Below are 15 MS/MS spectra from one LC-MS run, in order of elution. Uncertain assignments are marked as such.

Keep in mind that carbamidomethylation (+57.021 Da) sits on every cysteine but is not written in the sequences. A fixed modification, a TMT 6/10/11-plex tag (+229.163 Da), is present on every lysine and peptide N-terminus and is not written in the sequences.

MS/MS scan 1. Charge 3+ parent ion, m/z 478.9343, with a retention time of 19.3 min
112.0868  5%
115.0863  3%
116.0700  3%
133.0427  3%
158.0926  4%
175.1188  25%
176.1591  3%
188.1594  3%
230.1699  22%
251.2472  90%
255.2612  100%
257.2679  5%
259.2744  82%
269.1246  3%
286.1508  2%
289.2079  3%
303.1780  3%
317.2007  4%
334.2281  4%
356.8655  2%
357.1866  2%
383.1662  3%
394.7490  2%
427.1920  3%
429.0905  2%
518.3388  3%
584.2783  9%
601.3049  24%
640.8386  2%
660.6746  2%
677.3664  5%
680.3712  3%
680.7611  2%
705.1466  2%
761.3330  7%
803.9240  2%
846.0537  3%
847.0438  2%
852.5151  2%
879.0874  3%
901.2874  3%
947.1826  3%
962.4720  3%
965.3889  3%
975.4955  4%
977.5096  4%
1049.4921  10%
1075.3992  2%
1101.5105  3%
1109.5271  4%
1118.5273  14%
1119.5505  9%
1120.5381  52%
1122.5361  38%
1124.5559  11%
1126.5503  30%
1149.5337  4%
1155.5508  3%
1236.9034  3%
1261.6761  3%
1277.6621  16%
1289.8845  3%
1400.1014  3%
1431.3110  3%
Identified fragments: no ion series assigned
Top hit: unassigned

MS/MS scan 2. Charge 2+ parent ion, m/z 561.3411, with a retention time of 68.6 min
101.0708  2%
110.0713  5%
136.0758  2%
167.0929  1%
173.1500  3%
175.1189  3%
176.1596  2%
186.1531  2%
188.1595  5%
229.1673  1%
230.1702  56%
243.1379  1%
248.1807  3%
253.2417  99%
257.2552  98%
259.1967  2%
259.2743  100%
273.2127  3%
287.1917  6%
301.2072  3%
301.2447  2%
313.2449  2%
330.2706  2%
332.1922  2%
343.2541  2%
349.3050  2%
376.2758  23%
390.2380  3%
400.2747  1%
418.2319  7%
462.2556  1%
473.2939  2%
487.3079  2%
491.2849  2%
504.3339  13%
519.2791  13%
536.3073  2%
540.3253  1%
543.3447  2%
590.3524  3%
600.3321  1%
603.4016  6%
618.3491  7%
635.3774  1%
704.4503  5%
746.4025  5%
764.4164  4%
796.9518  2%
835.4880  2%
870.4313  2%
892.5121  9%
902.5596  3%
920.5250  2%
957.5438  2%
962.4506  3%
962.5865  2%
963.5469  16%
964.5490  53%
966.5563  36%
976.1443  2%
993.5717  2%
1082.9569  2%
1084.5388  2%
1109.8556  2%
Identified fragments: no ion series assigned
Top hit: no confident match

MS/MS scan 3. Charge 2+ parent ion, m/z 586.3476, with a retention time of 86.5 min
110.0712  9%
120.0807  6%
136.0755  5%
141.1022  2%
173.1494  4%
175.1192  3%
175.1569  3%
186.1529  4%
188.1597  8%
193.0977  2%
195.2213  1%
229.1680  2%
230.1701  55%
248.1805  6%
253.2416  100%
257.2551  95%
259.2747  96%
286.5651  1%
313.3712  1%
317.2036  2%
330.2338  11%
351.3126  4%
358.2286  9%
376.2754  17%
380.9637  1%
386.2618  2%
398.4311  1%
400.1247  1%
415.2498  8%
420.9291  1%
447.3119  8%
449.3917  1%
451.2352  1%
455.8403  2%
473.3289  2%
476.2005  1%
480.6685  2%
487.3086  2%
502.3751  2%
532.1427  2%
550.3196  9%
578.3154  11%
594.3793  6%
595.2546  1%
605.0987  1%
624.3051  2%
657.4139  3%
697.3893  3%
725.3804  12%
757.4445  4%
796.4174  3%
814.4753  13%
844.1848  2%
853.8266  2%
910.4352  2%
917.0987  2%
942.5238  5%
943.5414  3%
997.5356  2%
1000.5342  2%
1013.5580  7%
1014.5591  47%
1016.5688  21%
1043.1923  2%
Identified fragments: no ion series assigned
Top hit: not identified

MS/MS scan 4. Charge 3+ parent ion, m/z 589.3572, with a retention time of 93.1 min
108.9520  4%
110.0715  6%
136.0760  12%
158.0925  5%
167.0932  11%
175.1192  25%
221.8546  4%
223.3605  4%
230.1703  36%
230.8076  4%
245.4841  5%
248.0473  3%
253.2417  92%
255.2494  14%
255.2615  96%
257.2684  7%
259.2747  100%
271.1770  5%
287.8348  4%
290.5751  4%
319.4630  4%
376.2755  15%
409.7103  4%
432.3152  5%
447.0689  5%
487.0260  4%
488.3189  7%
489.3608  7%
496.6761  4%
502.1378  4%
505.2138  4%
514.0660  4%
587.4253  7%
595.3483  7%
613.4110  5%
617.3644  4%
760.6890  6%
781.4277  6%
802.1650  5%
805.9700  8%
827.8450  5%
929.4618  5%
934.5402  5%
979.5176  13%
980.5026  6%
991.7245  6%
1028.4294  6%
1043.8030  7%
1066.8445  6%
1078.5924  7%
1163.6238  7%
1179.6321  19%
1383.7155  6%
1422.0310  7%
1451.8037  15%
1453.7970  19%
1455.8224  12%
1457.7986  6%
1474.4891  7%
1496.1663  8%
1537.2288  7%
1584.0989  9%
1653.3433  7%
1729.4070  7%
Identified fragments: 175.1192 y1 +R; 488.3189 y4 +TVI; 617.3644 y5 +E; 979.5176 y8 +AQY; 1078.5924 y9 +V; 1179.6321 y10 +T; 587.4253 b1 +K; 158.0925 y1-NH3; 271.1770 y2-NH3; 136.0760 immonium Y; 230.1703 tag ion
Top hit: KTVAQYETVIR, fairly high, 90%
Mass error: -0.3 ppm; Bonds covered: 6 of 10

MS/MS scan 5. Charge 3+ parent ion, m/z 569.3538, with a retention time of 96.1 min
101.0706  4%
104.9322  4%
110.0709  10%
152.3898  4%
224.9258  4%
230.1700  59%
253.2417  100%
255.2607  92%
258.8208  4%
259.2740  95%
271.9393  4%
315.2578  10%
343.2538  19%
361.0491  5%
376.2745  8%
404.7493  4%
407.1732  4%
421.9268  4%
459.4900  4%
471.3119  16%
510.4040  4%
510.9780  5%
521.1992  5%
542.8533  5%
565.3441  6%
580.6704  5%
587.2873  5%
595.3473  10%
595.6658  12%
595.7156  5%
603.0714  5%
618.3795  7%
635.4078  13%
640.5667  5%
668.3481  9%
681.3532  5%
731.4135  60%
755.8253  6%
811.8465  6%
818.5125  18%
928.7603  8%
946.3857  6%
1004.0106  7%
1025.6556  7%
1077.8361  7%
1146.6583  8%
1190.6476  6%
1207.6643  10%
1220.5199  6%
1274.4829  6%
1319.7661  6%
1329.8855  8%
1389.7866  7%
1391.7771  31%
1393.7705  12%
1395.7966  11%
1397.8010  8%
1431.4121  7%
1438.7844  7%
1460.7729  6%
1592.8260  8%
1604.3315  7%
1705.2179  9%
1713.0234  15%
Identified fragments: 376.2745 y1 +K; 731.4135 y4 +PEE; 343.2538 b1 +I; 471.3119 b2 +Q; 618.3795 b3 +F; 315.2578 a1; 101.0706 immonium Q; 230.1700 tag ion
Top hit: IQFKPEEK, medium, 70%

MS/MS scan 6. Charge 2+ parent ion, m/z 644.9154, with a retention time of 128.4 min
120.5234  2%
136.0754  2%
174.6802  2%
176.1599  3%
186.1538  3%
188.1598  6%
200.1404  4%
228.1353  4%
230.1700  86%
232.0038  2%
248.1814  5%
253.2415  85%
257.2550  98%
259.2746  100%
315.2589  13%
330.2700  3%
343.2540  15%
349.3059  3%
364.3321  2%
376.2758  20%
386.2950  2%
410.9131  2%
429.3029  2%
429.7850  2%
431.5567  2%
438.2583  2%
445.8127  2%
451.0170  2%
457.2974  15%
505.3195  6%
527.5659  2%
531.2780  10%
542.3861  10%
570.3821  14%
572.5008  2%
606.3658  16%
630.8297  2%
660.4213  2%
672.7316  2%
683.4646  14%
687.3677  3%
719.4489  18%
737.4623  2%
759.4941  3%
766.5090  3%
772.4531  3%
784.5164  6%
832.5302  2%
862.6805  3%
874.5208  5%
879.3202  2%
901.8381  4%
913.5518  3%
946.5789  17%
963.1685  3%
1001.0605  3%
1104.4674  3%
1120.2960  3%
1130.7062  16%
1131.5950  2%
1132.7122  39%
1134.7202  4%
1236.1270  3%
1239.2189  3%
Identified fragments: 376.2758 y1 +K; 505.3195 y2 +E; 606.3658 y3 +T; 719.4489 y4 +L; 832.5302 y5 +I; 946.5789 y6 +N; 343.2540 b1 +I; 457.2974 b2 +N; 570.3821 b3 +I; 683.4646 b4 +L; 784.5164 b5 +T; 913.5518 b6 +E; 766.5090 b5-H2O; 315.2589 a1; 429.3029 a2; 542.3861 a3; 230.1700 tag ion
Top hit: INILTEK, low, 45%; else LNIITEK, low, 45%
Mass alone cannot separate the I and L versions.

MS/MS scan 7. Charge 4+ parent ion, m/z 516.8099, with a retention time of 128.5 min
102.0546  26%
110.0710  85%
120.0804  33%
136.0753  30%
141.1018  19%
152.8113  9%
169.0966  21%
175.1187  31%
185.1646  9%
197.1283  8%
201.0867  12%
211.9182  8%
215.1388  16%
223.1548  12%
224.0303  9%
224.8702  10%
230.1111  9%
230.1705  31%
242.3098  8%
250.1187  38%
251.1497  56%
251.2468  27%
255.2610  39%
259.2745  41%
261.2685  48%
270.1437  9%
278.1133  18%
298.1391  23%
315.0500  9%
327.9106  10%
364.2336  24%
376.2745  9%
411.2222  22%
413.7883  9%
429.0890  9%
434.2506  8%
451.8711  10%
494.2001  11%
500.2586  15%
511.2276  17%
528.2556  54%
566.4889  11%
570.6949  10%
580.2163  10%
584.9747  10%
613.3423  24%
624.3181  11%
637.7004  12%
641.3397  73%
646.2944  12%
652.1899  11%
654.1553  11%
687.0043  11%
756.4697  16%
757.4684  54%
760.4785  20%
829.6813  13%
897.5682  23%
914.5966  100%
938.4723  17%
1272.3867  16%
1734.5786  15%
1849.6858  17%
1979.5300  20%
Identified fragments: no ion series assigned
Top hit: no reliable match

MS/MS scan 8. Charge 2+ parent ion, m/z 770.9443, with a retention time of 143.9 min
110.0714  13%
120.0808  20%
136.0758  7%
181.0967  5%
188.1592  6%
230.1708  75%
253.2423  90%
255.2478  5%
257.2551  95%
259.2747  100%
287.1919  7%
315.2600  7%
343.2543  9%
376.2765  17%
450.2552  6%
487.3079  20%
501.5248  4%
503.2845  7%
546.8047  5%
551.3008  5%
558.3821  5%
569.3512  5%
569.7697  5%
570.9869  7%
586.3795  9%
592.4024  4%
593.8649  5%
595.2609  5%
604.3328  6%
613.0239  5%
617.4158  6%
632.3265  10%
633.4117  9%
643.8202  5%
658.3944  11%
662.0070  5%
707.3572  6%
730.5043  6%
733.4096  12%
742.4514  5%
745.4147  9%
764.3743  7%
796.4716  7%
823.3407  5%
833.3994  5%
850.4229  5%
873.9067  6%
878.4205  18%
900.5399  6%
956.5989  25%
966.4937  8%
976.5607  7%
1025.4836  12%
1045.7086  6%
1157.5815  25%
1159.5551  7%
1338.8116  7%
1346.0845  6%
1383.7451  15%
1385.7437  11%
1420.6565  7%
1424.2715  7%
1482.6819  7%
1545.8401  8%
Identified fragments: 376.2765 y1 +K; 633.4117 y4 +GSL; 796.4716 y5 +Y; 343.2543 b1 +I; 503.2845 b2 +C; 632.3265 b3 +E; 745.4147 b4 +L; 558.3821 y3-H2O; 315.2600 a1; 604.3328 a3; 136.0758 immonium Y; 230.1708 tag ion
Top hit: ICELYGSLK, medium, 80%

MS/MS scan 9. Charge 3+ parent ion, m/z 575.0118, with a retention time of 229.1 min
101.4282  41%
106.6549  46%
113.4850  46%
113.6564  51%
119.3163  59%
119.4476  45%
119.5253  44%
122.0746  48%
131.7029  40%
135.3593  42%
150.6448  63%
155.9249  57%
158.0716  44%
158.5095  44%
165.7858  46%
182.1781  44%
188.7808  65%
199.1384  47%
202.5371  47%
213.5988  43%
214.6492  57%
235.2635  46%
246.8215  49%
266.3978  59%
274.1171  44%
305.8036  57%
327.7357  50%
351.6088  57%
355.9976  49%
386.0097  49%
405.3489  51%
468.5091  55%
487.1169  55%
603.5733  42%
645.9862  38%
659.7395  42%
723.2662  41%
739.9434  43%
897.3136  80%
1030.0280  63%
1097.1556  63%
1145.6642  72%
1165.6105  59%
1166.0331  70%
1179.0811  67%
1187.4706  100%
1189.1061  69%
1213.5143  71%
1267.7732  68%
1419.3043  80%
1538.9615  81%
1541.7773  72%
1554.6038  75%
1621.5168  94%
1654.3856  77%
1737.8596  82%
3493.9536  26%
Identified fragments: no ion series assigned
Top hit: no peptide assigned

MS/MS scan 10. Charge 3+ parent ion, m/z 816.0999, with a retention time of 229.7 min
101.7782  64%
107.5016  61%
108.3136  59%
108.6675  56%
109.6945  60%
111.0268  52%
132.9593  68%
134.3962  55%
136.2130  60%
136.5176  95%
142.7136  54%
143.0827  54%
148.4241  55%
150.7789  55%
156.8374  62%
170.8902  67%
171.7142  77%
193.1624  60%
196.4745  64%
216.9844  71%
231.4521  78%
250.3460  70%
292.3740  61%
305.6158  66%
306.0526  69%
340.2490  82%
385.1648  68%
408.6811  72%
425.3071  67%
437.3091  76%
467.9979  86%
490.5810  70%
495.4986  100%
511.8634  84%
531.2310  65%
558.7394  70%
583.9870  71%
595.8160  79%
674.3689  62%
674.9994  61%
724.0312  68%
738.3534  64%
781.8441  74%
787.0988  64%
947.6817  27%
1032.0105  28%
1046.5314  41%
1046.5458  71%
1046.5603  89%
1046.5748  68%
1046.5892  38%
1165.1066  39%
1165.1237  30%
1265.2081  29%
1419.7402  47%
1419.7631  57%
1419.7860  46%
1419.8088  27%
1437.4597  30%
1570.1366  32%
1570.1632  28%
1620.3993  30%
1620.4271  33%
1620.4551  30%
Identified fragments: no ion series assigned
Top hit: no peptide assigned

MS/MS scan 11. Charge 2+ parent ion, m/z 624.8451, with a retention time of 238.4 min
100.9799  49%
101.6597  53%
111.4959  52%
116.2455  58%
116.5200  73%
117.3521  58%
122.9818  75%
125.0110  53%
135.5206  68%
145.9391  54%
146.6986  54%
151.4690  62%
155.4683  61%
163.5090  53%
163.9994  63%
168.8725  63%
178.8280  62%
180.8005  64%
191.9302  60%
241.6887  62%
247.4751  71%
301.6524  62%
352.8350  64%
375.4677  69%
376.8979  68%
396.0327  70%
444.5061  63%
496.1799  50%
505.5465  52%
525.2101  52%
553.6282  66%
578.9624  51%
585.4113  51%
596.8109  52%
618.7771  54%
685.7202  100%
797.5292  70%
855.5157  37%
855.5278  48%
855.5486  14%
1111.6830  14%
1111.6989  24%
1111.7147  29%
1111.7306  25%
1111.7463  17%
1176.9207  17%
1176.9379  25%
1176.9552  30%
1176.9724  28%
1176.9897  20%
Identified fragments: no ion series assigned
Top hit: unknown

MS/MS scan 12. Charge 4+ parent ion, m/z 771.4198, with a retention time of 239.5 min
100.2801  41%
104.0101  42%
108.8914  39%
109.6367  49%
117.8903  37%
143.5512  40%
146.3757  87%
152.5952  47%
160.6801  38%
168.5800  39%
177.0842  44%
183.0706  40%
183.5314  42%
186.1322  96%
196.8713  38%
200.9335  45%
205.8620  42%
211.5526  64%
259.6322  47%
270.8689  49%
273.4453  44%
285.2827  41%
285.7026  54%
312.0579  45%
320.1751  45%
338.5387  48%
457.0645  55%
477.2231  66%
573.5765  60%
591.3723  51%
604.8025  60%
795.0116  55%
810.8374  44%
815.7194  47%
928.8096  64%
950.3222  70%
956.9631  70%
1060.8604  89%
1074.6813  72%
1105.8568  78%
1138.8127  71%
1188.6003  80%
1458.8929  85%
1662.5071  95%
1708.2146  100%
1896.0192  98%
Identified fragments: no ion series assigned
Top hit: unassigned

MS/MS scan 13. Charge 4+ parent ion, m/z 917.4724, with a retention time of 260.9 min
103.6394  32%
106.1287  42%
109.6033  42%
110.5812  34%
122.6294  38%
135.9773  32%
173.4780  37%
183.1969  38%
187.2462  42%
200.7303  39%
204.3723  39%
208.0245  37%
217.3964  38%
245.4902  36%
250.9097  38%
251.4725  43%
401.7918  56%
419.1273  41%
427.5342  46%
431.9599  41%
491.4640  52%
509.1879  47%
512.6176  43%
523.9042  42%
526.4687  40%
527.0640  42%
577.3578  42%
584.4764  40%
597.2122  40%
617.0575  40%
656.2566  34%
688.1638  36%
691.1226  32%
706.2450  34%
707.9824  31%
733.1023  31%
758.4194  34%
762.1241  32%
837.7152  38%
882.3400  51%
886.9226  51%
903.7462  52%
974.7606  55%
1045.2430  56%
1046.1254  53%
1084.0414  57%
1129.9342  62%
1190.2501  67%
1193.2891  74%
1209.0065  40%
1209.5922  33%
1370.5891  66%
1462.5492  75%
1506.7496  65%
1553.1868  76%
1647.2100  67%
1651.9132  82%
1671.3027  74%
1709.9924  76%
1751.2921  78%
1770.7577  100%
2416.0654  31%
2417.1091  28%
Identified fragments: no ion series assigned
Top hit: unidentified

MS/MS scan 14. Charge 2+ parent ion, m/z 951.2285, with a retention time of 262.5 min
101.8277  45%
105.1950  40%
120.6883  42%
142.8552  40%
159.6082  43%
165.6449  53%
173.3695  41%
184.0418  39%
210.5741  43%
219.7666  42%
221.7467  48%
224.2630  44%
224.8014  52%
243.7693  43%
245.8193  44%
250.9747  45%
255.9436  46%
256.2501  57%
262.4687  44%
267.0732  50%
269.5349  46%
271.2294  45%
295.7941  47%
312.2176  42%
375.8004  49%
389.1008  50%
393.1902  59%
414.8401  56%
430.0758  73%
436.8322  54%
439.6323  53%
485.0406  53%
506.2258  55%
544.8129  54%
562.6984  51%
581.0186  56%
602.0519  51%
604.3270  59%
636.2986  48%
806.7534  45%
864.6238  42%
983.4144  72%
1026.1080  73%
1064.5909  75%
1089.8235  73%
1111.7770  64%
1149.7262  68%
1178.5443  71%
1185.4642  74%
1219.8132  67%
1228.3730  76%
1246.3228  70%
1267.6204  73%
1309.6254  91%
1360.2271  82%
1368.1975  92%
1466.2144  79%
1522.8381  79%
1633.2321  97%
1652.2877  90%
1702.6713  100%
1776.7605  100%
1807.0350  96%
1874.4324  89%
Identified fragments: no ion series assigned
Top hit: no confident match

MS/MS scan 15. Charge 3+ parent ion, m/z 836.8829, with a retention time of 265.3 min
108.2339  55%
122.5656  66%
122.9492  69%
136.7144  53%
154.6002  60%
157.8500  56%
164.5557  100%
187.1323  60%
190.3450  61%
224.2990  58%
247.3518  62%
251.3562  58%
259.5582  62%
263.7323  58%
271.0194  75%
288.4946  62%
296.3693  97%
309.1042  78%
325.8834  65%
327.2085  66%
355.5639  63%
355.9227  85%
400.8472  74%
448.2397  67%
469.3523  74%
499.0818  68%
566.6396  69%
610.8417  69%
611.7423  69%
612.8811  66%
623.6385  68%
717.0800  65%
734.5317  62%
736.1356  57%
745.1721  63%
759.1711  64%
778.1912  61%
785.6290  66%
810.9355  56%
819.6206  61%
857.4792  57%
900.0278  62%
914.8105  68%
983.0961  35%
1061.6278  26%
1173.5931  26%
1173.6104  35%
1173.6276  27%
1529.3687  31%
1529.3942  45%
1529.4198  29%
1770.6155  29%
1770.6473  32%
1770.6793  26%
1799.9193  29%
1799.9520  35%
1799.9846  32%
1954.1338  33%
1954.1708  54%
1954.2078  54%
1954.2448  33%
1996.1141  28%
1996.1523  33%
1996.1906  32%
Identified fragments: no ion series assigned
Top hit: none found

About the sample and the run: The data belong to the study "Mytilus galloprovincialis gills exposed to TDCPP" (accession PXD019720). Source organism: Mytilus galloprovincialis. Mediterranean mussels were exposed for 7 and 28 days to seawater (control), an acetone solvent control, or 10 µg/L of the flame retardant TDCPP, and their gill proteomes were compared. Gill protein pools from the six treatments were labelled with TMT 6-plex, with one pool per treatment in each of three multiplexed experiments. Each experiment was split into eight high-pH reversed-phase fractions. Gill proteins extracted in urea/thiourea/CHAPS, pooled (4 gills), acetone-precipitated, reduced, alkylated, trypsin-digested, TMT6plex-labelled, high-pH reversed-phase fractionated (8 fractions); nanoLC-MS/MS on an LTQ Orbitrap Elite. Sample conditions: run type: fraction series; material: gills; mixed conditions: control, solvent control (acetone) and TDCPP 10 µg/L at 7 and 28 days; extract: high pH reversed-phase peptide fraction; fraction: fraction 6. The protease here was trypsin. The measurements were made on LTQ Orbitrap Elite.